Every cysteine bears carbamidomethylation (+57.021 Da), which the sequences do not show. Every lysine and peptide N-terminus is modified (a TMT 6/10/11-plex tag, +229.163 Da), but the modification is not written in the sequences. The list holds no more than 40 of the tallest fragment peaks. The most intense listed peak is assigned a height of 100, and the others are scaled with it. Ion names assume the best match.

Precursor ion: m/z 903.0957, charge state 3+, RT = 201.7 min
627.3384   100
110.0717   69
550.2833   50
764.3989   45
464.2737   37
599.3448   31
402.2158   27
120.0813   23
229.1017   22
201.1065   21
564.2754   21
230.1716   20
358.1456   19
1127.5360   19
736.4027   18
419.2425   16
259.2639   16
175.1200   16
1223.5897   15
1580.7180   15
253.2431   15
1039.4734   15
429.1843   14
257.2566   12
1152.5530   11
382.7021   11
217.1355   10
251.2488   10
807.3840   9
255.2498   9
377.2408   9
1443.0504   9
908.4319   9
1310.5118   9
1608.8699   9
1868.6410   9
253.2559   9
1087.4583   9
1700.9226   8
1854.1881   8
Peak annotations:
  175.12 y_1+ +R
  419.24 y_3+ +PF
  550.28 y_4+ +M
  807.38 y_7+ +AAD
  908.43 y_8+ +T
  1039.47 y_9+ +M
  1152.55 y_10+ +I
  1223.59 y_11+ +A
  1580.72 y_14+ +PME
  377.24 b_1+ +F
  464.27 b_2+ +S
  627.34 b_3+ +Y
  764.40 b_4+ +H
  382.70 b_4++
  1127.54 b_7+ +FTD
  564.28 b_7++
  402.22 y_3-NH3+
  599.34 a_3+
  736.40 a_4+
  201.11 internal PM-CO
  229.10 internal PM
  358.15 internal PME
  429.18 internal PMEA
  110.07 imm(H)
  120.08 imm(F)
  230.17 whole tag
First choice: FSYHFTDPMEAIMTAADMPFR [secure, 99%]
Mods: only the fixed ones; Cleavages seen: 13 of 20; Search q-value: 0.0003; Protein match: VWFD domain-containing protein (MGAL_10B075027, A0A8B6DL53); Protein positions: 1406-1426; Taxon: Mytilus galloprovincialis

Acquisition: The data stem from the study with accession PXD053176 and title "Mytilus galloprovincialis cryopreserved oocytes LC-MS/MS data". The biological material was derived from Mytilus galloprovincialis. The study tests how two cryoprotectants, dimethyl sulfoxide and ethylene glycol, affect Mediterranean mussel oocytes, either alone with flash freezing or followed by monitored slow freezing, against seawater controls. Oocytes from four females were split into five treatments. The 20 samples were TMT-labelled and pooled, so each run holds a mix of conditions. Conditions of this sample: material: oocytes; multiplexed conditions: seawater control, DMSO 1.5 M, ethylene glycol 1.5 M, each cryoprotectant with flash freezing or monitored slow freezing; fraction: 8. The digestion used trypsin. The measurements were made on LTQ Orbitrap Elite.